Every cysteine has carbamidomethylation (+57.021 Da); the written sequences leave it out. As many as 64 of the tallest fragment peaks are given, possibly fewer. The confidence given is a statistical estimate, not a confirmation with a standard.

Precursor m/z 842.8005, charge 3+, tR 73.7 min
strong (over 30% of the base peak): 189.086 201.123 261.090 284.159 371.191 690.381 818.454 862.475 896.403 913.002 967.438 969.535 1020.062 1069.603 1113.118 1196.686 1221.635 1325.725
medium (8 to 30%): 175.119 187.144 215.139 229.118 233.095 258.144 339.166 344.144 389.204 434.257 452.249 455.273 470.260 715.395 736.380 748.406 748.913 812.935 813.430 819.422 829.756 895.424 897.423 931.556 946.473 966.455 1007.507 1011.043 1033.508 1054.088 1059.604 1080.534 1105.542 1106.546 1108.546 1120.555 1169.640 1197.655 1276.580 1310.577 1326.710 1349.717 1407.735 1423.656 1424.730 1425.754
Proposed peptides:
#1 STISVTLTVEAVEHQIKPAFVEK (99%)
Modified residues: none
Precursor error: +2.2 ppm
Backbone bonds with an ion: 14 of 22
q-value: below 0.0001
Peak labels: internal-TI-CO = 187.144 | b2 = 189.086 | internal-IS = 201.123 | internal-TI = 215.139 | internal-VE = 229.118 | y2-H2O = 258.144 | b3-H2O = 284.159 | b4-H2O = 371.191 | b4 = 389.204 | b5-H2O = 470.260 | y6 = 690.381 | y13++ = 748.406 | y13++ isotope = 748.913 | y14++ = 812.935 | y14++ isotope = 813.430 | y15++ = 862.475 | y16++ = 913.002 | y8 = 931.556 | y17++ = 969.535 | y18-H2O++ = 1011.043 | y18++ = 1020.062 | y9 = 1059.604 | y19++ = 1069.603 | y20++ = 1113.118 | y21++ = 1169.640 | y10 = 1196.686 | y11 = 1325.725

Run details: The specimen is from Mus musculus. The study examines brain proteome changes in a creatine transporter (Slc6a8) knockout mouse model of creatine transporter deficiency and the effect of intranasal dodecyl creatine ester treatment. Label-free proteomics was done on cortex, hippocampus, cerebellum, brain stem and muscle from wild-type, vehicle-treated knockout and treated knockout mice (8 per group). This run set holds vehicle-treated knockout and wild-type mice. The digestion used trypsin. Run on Q Exactive HF, fragmented with HCD.